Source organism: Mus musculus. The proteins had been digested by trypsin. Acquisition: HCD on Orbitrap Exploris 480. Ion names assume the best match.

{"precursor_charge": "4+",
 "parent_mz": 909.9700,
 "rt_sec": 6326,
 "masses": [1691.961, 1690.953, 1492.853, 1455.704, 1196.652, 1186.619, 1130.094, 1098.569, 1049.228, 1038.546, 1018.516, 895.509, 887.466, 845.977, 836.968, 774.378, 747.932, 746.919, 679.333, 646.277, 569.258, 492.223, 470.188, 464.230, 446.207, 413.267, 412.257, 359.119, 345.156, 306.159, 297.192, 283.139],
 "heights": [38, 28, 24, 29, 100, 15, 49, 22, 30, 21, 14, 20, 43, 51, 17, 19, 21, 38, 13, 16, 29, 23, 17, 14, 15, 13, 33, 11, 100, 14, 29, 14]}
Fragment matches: 412.257 [y4], 1196.652 [y12], 1492.853 [y15], 746.919 [y15++], 1690.953 [y17], 845.977 [y17++], 895.509 [y18++], 1130.094 [y22++], 1186.619 [y23++], 1049.228 [y30+++], 345.156 [b3], 492.223 [b4], 297.192 [y3-H2O], 836.968 [y17-H2O++], 464.230 [a4], 283.139 [int PAN], 446.207 [int PANY], 470.188 [int PENE], 569.258 [int PENEV], 1691.961 [y17 isotope]
Peptide matches:
  TGWFPANYAEKIPENEVPTPAKPVTDLTSAPAPK | 90%
PTMs: none; Elemental formula: C167H254N40O51; Monoisotopic mass: 3635.8512 Da; Error: -0.1 ppm; Intensity explained: 74%; Backbone bonds with an ion: 9 of 33; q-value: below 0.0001; Protein: Intersectin-1 (Itsn1, Q9Z0R4); Protein's organism: Mus musculus